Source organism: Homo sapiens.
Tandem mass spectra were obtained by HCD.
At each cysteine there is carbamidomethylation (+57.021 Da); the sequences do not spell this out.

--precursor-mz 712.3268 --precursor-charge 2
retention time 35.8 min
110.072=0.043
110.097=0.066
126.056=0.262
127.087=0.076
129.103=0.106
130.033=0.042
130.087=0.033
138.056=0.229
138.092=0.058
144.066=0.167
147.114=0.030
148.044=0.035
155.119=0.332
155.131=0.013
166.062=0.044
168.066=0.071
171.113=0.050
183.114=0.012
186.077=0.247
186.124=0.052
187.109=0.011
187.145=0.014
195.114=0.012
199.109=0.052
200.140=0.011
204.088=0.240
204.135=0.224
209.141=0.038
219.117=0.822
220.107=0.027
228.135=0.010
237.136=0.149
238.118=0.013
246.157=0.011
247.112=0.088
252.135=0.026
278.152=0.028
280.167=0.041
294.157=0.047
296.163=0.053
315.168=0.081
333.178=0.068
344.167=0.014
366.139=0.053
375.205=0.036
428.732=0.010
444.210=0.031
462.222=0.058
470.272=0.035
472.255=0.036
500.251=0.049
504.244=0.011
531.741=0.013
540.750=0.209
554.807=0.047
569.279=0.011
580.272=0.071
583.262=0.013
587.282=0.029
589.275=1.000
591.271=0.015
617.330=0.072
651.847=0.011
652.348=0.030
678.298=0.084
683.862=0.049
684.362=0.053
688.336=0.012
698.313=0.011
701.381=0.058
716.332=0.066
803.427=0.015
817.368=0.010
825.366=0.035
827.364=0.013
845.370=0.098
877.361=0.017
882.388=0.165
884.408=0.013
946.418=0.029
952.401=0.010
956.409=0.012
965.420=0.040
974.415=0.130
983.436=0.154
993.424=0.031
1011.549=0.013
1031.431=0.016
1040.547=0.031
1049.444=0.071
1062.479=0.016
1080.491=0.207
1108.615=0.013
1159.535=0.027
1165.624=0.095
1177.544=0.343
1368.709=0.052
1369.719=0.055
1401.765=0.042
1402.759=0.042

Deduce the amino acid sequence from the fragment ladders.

The 2+ precursor at m/z 712.3268 corresponds to a neutral mass of 1422.639 Da.

y-ion series, C-terminus onward, starting at 19.018 (water plus a proton):
y1 147.114: +128.096 = K
y2 204.135: +57.021 = G
y3 333.178: +129.043 = E
y4 462.222: +129.044 = E
y5 591.271: +129.049 = E
y6 678.298: +87.027 = S
y7 825.366: +147.068 = F
y8 882.388: +57.022 = G
y9 983.436: +101.048 = T
y10 1080.491: +97.055 = P
y11 1177.544: +97.053 = P
How far from the last y ion to MH+? 246.10 = tentatively M(+15.99) + V, order unknown

The b-ion series, read from the N-terminus, with a start of 1.007 (one proton):
b2 247.112: +246.105 = tentatively M(+15.99) + V, order unknown
b3 344.167: +97.055 = P

Combined: [246.105 Da]PPTGFSEEEGK. These steps give only the mass of each gap.

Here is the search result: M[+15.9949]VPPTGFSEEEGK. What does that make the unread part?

M[+15.9949]V weighs 246.104, for the gap of 246.105.
Its calculated mass is 1422.634 Da, and the precursor gives 1422.639.

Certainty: 0.99
Matched peaks: [(147.11, "y1"), (204.14, "y2"), (333.18, "y3"), (462.22, "y4"), (591.27, "y5"), (678.30, "y6"), (825.37, "y7"), (882.39, "y8"), (983.44, "y9"), (1080.49, "y10"), (540.75, "y10(2+)"), (1177.54, "y11"), (589.28, "y11(2+)"), (247.11, "b2"), (344.17, "b3"), (129.10, "y1-H2O"), (130.09, "y1-NH3"), (186.12, "y2-H2O"), (187.11, "y2-NH3"), (315.17, "y3-H2O"), (444.21, "y4-H2O"), (965.42, "y9-H2O"), (1062.48, "y10-H2O"), (531.74, "y10-H2O(2+)"), (1159.54, "y11-H2O"), (580.27, "y11-H2O(2+)"), (183.11, "b2-CH4SO"), (280.17, "b3-CH4SO"), (219.12, "a2"), (171.11, "PT-CO internal"), (195.11, "PP internal"), (199.11, "PT internal"), (278.15, "PPT-H2O internal"), (296.16, "PPT internal"), (500.25, "PPTGF internal"), (587.28, "PPTGFS internal")]